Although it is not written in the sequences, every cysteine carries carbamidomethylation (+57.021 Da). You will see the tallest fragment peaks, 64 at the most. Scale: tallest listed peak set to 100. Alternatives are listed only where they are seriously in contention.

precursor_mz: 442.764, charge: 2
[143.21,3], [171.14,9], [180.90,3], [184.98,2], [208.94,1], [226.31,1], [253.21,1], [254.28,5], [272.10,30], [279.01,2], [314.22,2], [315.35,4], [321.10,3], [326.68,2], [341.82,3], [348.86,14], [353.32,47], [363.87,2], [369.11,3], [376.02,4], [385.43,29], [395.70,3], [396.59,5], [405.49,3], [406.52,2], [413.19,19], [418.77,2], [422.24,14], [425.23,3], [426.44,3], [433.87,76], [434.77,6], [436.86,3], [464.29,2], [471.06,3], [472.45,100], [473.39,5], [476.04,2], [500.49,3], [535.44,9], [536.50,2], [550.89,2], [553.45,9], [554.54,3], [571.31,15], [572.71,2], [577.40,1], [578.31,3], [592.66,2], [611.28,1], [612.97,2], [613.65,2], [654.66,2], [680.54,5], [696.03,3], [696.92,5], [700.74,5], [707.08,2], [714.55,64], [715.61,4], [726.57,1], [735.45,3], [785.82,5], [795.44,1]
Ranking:
1. VATLLDPR [90%]
Bonds covered: 2 of 7; Taxon: Serendipita vermifera; Precursor neutral mass: 883.513 Da
Annotated peaks:
143.21  a2
171.14  b2
272.10  y2 or b3
348.86  y6-H2O 2+
385.43  b4
433.87  p-H2O 2+
500.49  y4
714.55  y6
715.61  y6 isotope

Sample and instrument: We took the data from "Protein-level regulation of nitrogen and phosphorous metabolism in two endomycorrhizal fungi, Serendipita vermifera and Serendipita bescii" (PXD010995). Sample species: Serendipita vermifera MAFF 305830. Recorded for this sample: method: 2D LC-MS/MS, LTQ Orbitrap. Proteolytic enzyme: trypsin. Low-resolution MS/MS; allow 0.5 m/z on fragment masses.